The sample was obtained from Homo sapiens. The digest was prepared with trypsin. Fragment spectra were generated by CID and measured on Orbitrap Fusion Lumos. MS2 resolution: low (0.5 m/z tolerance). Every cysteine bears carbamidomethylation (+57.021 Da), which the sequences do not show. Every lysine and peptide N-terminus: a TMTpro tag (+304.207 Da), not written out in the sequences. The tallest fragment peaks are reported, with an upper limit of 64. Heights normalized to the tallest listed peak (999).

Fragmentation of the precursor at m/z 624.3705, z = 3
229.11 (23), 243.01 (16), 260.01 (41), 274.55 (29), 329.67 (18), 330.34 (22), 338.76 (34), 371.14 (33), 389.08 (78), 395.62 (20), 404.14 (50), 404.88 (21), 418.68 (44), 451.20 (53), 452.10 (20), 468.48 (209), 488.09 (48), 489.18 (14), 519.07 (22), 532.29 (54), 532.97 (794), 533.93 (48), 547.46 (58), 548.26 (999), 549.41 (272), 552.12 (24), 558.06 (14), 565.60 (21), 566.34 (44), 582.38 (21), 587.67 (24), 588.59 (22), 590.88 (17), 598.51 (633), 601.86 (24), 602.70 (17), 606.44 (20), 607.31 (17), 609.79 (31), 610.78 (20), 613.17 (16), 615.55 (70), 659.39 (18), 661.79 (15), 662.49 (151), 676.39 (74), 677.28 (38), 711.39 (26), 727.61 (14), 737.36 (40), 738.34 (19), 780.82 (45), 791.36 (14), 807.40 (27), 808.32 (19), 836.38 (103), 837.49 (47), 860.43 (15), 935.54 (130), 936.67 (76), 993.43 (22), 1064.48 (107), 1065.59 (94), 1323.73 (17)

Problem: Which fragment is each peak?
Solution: 451.20 is y1 +K | 548.26 is y2 +P | 274.55 is y2(2+) | 676.39 is y3 +Q | 338.76 is y3(2+) | 807.40 is y4 +M | 404.14 is b1 +V | 737.36 is b4 +LGY | 836.38 is b5 +V | 418.68 is b5(2+) | 935.54 is b6 +V | 1064.48 is b7 +E | 532.97 is b7(2+) | 598.51 is b8(2+) +M | 662.49 is b9(2+) +Q | 468.48 is b6(2+) or y5(2+) | 452.10 is y1 isotope | 549.41 is y2 isotope | 677.28 is y3 isotope | 738.34 is b4 isotope | 837.49 is b5 isotope | 936.67 is b6 isotope

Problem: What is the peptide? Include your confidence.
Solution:
1. VLGYVVEMQPK - firm, 99%

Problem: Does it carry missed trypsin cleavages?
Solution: The peptide contains none.

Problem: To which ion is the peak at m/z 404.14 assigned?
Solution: Ion b1 is the peak at m/z 404.14: the first residue (V), charge 1+.

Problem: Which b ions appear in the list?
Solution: b1, b4, b5, b6, b7, b8 and b9.

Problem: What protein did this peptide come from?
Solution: Titin (TTN, Q8WZ42), residues 25171 to 25181.